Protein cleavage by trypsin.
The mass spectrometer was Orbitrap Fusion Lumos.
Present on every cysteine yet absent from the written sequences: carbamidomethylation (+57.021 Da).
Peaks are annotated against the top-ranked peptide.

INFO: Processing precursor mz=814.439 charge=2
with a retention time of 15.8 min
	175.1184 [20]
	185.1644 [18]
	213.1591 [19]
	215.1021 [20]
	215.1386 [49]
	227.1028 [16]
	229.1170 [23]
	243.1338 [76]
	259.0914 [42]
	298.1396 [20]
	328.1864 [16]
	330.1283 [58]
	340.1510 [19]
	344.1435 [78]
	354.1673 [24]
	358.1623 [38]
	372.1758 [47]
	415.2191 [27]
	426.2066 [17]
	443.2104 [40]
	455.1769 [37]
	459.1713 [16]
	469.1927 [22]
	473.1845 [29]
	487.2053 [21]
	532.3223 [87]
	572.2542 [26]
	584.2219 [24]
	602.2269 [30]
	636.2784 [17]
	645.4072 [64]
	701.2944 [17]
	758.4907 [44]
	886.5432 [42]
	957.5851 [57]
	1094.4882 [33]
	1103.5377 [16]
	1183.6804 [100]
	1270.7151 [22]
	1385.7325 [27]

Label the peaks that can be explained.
{"175.1184": "y1 +R", "532.3223": "y4 +PFL", "645.4072": "y5 +L", "758.4907": "y6 +I", "886.5432": "y7 +Q", "957.5851": "y8 +A", "1183.6804": "y10 +PE", "1270.7151": "y11 +S", "1385.7325": "y12 +D", "243.1338": "b2 +IE", "358.1623": "b3 +D", "340.1510": "b3-H2O", "215.1386": "a2", "227.1028": "int(PE)", "298.1396": "int(PEA)"}

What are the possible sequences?
* IEDSPEAQILPFLR	99%

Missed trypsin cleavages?
None present.

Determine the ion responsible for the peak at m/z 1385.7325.
At m/z 1385.7325 the ion is y12, which denotes the last 12 residues (DSPEAQILPFLR), charge 1+.